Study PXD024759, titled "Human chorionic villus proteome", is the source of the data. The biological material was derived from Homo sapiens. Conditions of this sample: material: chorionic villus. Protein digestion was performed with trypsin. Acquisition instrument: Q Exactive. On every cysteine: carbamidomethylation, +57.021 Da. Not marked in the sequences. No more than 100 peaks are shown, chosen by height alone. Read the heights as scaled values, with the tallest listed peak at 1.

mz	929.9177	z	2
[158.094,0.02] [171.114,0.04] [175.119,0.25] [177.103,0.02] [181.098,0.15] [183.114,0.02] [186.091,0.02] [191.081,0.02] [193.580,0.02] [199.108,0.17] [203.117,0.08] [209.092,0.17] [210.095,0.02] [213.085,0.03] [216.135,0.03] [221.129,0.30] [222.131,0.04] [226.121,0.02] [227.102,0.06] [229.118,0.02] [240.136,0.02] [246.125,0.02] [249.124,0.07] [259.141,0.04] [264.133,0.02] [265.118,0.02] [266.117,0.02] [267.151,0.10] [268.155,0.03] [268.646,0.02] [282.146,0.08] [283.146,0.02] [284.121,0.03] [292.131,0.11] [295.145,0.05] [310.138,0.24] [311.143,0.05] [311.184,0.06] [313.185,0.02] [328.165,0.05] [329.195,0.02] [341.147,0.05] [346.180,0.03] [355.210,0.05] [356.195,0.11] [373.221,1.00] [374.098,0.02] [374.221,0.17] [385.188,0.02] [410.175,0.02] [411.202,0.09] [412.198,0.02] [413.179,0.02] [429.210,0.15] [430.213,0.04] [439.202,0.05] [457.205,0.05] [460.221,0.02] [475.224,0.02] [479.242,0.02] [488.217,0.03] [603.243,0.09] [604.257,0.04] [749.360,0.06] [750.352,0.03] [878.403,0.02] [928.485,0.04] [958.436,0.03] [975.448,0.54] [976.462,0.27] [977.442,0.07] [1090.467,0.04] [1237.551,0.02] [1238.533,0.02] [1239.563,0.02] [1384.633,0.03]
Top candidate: EPTFFFDPENFDPTR
Probability correct: 0.99
Other possibilities: none
Precursor mass error: -0.1 ppm
Protein match: Cholesterol side-chain cleavage enzyme, mitochondrial (CYP11A1, P05108)
Neutral mass: 1857.821 Da
Stretches of unproven order: E1-P2, T3-F4, N10-D12, P13-T14
Ions assigned: 373.22 is y3; 975.45 is y8; 221.13 is TF-CO internal; 175.12 is y1; 310.14 is b3-H2O; 374.22 is y3 13C; 209.09 is b2-H2O; 199.11 is a2; 356.20 is y3-NH3; 267.15 is FF-CO internal; 603.24 is PENFD internal; 249.12 is TF internal; 227.10 is b2; 749.36 is y6; 295.15 is FF internal; 311.14 is b3-H2O 13C; 355.21 is y3-H2O; 457.21 is b4-H2O; 341.15 is PEN internal; 222.13 is TF-CO internal 13C; 1090.47 is y9; 259.14 is y2-NH3; 1384.63 is y11; 958.44 is y8-NH3; 268.16 is FF-CO internal 13C; 488.22 is PENF internal; 1237.55 is y10; 475.22 is b4; 158.09 is y1-NH3; 410.18 is FFD internal; 210.10 is b2-H2O 13C; 878.40 is y7